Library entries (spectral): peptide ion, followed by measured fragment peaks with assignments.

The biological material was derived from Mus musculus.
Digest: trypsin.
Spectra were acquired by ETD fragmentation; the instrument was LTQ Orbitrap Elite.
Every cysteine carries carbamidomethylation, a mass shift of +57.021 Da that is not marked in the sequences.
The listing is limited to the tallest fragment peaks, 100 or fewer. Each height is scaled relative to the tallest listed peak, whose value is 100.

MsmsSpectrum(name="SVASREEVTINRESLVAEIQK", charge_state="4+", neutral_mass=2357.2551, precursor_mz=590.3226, mz=[147.113, 231.145, 232.142, 289.164, 344.229, 362.204, 401.252, 436.234, 501.282, 518.307, 538.312, 550.277, 572.320, 576.783, 578.827, 635.849, 647.349, 660.831, 661.328, 669.351, 706.380, 716.012, 718.352, 726.363, 742.919, 744.891, 752.751, 753.076, 788.914, 792.454, 797.408, 822.407, 827.894, 845.911, 846.411, 856.974, 871.505, 875.460, 883.992, 884.495, 885.988, 894.490, 905.448, 911.430, 921.493, 925.472, 930.010, 930.506, 962.469, 962.967, 979.954, 999.541, 1008.471, 1036.006, 1039.518, 1043.542, 1052.072, 1064.512, 1065.015, 1066.532, 1073.529, 1089.592, 1093.096, 1115.084, 1116.068, 1128.609, 1150.595, 1203.638, 1207.602, 1271.708, 1485.823, 1584.908, 1585.883, 1691.822, 1768.987, 1810.880, 1822.889, 1823.852, 1842.999, 1924.922], h=[20, 21, 35, 25, 10, 35, 13, 40, 21, 31, 48, 38, 19, 59, 28, 27, 28, 10, 13, 32, 11, 10, 10, 10, 25, 15, 12, 10, 9, 24, 23, 9, 9, 23, 30, 20, 12, 34, 17, 64, 16, 21, 34, 43, 23, 11, 13, 19, 33, 47, 18, 39, 9, 20, 10, 10, 12, 29, 61, 23, 9, 22, 19, 85, 100, 10, 18, 22, 49, 9, 11, 10, 10, 10, 16, 10, 14, 12, 11, 9], annotation=["y1", "", "", "", "", "c4", "", "", "z4", "c5", "", "", "z5", "", "z10(2+)", "z11(2+)", "c6", "", "", "", "", "", "", "", "z13(2+)", "c13(2+)", "", "", "", "z14(2+)", "", "", "", "", "", "z15(2+)", "z8", "c8", "", "", "", "c16(2+)", "", "", "z16(2+)", "", "c17(2+)", "c17(2+) iso1", "", "", "", "z17(2+)", "", "", "", "", "", "", "", "", "", "c10", "", "", "", "", "", "c11", "", "z11+H", "", "z14+H", "", "", "", "", "", "", "z16+H", ""])
ID confidence: very high